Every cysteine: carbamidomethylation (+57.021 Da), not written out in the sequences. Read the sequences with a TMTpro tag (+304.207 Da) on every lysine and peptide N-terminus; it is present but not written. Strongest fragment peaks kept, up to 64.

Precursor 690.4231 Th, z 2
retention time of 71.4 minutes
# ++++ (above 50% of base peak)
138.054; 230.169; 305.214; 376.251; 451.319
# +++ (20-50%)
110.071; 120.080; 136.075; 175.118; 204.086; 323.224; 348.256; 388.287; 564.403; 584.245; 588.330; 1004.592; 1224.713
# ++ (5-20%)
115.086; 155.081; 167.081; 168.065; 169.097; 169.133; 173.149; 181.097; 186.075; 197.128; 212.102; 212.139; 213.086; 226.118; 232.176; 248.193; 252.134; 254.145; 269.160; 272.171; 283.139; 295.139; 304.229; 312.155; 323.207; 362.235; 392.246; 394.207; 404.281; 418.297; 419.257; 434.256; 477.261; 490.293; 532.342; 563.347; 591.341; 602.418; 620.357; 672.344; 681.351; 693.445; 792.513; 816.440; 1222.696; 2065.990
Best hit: APDVELK (strong)
Mods: only the fixed ones | Share of listed intensity explained: 33% | Cleavages seen: 5 of 6 | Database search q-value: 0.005 | Taxon: Mus musculus
Explained peaks: tag ion = 305.214, internal PDV = 312.155, a1 = 348.256, b1 = 376.251, y1 = 451.319, y2 = 564.403, b3 = 588.330, y3 = 693.445, y4 = 792.513, b5 = 816.440, y6 = 1004.592

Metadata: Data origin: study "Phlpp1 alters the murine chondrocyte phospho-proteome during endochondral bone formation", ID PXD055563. The sample is from Mus musculus. Experimental condition: material: chondrocytes; extract: total protein (unenriched); fraction: 12. enzyme=trypsin. Source instrument: Orbitrap Fusion Lumos.